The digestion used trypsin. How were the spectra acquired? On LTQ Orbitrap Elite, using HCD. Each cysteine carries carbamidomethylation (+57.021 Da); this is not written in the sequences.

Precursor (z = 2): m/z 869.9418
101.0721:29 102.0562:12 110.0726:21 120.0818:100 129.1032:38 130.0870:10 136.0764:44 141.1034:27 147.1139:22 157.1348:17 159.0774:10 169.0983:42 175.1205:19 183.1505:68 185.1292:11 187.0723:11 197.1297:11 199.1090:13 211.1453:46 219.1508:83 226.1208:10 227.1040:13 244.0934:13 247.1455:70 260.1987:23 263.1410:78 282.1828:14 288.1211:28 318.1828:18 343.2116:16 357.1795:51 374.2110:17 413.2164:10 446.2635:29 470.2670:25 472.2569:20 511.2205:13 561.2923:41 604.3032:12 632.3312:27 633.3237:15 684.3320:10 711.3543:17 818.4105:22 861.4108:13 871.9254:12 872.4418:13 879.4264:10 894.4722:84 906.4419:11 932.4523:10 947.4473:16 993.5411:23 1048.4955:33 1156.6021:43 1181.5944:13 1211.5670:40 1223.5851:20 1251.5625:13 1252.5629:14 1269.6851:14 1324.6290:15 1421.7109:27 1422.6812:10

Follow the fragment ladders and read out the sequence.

Neutral mass 1737.869 Da (precursor m/z 869.9418, 2+).

The y series is read from the C-terminus and starts from water plus a proton (19.018):
y1 147.1139: +128.0961 = K
y2 260.1987: +113.0848 = L/I
y ion 446.2635: +186.0648 = a gap that may be W, or A + D, or E + G (this step gives no order)
y ion 561.2923: +115.0288 = D
y ion 632.3312: +71.0389 = A
y ion 818.4105: +186.0793 = W
y ion 947.4473: +129.0368 = E
y ion 1048.4955: +101.0482 = T
y ion 1211.5670: +163.0715 = Y
y ion 1421.7109: +210.1439 = a gap that may be L/I + P (this step gives no order)
What is left from the last y ion to MH+: 317.17 = a gap that this step does not resolve

b series, read from the N-terminus, beginning at a proton (1.007):
b2 247.1455: +246.1382 = a gap that may be F + V (this step gives no order)
b3 318.1828: +71.0373 = A

These steps get as far as {246.1382}A{210.1439}YTEWAD{186.0648}LK, leaving the gaps open. L is written for L/I.

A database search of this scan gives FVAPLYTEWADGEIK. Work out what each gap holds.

246.1382 Da is FV, whose residues add up to 246.137.
210.1439 Da is PL, whose residues add up to 210.137.
186.0648 Da is GE, whose residues add up to 186.064.
Total: 1737.861 Da calculated, 1737.869 Da from the precursor.

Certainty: 99%
Ion assignments: y1 = 147.1139 | y2 = 260.1987 | y4 = 446.2635 | y5 = 561.2923 | y6 = 632.3312 | y7 = 818.4105 | y8 = 947.4473 | y9 = 1048.4955 | y10 = 1211.5670 | y12 = 1421.7109 | y12^2 = 711.3543 | b2 = 247.1455 | b3 = 318.1828 | y1-H2O = 129.1032 | y1-NH3 = 130.0870 | a2 = 219.1508 | int ADG = 244.0934 | int APL = 282.1828 | int PLY = 374.2110 | int PLYTE = 604.3032 | immonium E = 102.0562 | immonium F = 120.0818 | immonium Y = 136.0764
Apparently also in the isolation window: LDQLIYVPLPDEPAR, charge 2, m/z 869.98; its peaks: y1 = 175.1205 | y3 = 343.2116 | b3 = 357.1795 | b4 = 470.2670 | y4 = 472.2569 | y6 = 684.3320 | y8 = 894.4722 | y9 = 993.5411 | y10 = 1156.6021 | y11 = 1269.6851